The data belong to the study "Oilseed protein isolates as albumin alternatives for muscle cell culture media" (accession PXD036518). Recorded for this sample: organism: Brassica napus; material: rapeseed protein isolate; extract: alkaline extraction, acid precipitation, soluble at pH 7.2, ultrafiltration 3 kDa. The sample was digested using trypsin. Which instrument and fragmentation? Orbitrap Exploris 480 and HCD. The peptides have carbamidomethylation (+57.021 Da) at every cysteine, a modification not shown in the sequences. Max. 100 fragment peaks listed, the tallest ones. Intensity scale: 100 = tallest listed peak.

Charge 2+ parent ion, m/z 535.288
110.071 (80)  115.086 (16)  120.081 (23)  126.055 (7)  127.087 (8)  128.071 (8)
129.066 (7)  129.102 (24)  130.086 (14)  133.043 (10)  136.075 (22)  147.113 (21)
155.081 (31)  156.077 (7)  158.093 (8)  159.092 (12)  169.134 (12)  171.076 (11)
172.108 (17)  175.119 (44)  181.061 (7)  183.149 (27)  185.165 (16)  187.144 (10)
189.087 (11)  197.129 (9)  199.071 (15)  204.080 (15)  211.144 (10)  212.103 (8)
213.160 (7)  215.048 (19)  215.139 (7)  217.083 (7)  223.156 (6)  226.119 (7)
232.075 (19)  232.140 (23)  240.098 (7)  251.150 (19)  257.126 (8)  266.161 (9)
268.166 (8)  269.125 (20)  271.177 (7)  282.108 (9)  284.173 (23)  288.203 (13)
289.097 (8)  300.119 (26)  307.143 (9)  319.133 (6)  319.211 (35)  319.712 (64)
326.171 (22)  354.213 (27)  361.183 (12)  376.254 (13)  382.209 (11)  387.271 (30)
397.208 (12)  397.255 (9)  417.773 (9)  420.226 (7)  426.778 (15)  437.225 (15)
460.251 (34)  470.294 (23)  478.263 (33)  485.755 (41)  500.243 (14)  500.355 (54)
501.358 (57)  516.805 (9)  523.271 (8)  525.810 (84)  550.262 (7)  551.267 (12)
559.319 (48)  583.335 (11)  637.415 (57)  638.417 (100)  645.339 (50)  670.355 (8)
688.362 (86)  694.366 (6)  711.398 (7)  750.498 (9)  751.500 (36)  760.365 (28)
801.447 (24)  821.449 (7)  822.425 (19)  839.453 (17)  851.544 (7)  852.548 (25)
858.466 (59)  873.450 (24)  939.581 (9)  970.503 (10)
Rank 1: GGPGLEVVEGR, probability 99%
Theoretical neutral mass: 1068.5564 Da
Matched intensity: 22%
Neutral mass: 1068.561 Da
Peak labels: 158.093 y1-NH3, 175.119 y1, 212.103 b3, 232.140 y2, 268.166 int(PGL), 269.125 b4, 354.213 a5, 361.183 y3, 382.209 b5, 397.208 int(PGLE), 460.251 y4, 478.263 y9^2, 559.319 y5, 670.355 y6-H2O, 688.362 y6, 801.447 y7, 858.466 y8